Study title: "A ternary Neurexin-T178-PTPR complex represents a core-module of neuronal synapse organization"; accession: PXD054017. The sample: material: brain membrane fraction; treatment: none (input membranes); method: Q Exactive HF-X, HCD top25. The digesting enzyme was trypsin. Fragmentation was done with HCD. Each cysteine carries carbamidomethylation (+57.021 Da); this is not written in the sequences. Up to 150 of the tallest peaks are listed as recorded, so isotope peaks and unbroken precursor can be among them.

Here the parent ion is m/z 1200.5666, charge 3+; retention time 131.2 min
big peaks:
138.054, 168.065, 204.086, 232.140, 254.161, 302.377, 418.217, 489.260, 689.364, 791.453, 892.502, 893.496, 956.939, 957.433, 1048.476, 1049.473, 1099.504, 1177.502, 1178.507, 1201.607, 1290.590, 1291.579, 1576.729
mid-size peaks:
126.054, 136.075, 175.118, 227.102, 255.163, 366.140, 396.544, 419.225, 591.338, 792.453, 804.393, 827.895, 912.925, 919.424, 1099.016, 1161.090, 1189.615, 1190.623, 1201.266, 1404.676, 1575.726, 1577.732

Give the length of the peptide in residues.
It has 32 residues.

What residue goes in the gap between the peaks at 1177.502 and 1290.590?
That is a gap of 113.088, so it matches leucine or isoleucine (L/I) (residue mass 113.084).

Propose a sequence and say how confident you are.
RPHSLSITPEAFDSDEELGDILEEDDSLAWGR (prob. 0.99)

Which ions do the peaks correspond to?
175.118 [y1+ +R], 232.140 [y2+ +G], 418.217 [y3+ +W], 489.260 [y4+ +A], 689.364 [y6+ +SL], 804.393 [y7+ +D], 919.424 [y8+ +D], 1048.476 [y9+ +E], 1177.502 [y10+ +E], 1290.590 [y11+ +L], 1575.726 [y14+ +GDI], 254.161 [b2+ +RP], 591.338 [b5+ +HSL], 791.453 [b7+ +SI], 892.502 [b8+ +T], 1189.615 [b11+ +PEA], 1099.016 [b20++], 227.102 [int PE], 255.163 [b2+ isotope], 419.225 [y3+ isotope], 792.453 [b7+ isotope], 893.496 [b8+ isotope], 1049.473 [y9+ isotope], 1178.507 [y10+ isotope], 1190.623 [b11+ isotope], 1291.579 [y11+ isotope], 1576.729 [y14+ isotope], 1577.732 [y14+ 2nd isotope]

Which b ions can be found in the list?
b2, b5, b7, b8, b11 and b20.

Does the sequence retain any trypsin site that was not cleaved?
It has none.

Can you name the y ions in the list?
y1, y2, y3, y4, y6, y7, y8, y9, y10, y11 and y14.

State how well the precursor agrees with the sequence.
Calculated m/z: 1200.5639; error: +2.2 ppm.